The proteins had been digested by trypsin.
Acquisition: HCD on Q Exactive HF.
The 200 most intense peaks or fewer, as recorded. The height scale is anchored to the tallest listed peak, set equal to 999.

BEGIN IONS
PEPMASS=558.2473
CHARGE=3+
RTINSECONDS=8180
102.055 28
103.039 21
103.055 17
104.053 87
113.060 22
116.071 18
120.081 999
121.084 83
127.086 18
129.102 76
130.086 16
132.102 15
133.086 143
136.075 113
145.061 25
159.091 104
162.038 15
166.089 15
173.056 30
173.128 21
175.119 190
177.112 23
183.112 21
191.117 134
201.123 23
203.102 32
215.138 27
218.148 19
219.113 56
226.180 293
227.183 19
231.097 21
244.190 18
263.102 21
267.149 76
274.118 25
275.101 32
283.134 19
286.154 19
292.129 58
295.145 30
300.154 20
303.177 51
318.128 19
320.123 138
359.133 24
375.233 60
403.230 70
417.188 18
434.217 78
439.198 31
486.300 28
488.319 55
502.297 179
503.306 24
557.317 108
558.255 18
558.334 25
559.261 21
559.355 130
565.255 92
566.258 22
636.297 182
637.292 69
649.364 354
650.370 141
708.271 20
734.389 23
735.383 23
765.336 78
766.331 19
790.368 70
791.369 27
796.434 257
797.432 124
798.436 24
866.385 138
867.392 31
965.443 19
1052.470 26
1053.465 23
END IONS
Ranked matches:
* AFGDWMVTEAMMQR, probability 0.99
PTMs: none
Molecular formula: C72H109N19O21S3
Calculated mass: 1671.7208 Da
Precursor error: -0.4 ppm
Matched intensity: 48%
Cleavages seen: 9 of 13
Residues the ladder does not order: A1-F2, G3-M6
Fragment matches: 102.055 (imm(E)) | 104.053 (imm(M)) | 120.081 (imm(F)) | 121.084 (imm(F) 13C) | 145.061 (int(GD-CO)) | 159.091 (imm(W)) | 173.056 (int(GD)) | 173.128 (int(VT-CO)) | 175.119 (y1) | 183.112 (int(VT-H2O)) | 191.117 (a2) | 201.123 (int(VT)) | 203.102 (int(TE-CO)) | 219.113 (b2) | 231.097 (int(TE)) | 283.134 (y4++) | 286.154 (y2-NH3) | 303.177 (y2) | 318.128 (int(WM)) | 320.123 (int(FGD)) | 359.133 (int(GDW)) | 417.188 (y3-NH3) | 434.217 (y3) | 565.255 (y4) | 566.258 (y4 13C) | 636.297 (y5) | 708.271 (b6) | 765.336 (y6) | 866.385 (y7) | 867.392 (y7 13C) | 965.443 (y8)